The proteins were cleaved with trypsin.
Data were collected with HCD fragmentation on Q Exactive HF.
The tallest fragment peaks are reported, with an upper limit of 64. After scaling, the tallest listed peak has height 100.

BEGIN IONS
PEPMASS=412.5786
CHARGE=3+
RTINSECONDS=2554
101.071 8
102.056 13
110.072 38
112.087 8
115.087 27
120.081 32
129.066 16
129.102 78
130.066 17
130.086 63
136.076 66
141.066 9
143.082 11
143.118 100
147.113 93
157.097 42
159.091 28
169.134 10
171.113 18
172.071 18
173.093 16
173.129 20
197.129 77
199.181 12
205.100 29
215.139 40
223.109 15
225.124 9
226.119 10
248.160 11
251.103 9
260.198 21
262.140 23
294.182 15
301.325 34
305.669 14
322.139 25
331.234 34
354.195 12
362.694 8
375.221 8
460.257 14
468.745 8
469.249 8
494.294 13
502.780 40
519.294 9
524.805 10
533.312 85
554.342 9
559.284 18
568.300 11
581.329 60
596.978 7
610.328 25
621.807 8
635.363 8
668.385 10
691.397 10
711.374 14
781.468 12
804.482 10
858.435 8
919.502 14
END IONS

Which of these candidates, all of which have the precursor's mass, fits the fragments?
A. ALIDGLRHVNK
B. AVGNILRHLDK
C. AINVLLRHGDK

Selected: B, AVGNILRHLDK.

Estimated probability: 99%
Fragment assignments:
- 147.113: y_1
- 262.140: y_2
- 375.221: y_3
- 668.385: y_5
- 781.468: y_6
- 533.312: y_9(2+)
- 171.113: b_2
- 129.102: y_1-H2O
- 130.086: y_1-NH3
- 143.118: a_2
- 110.072: H immonium
- 112.087: R-NH3 immonium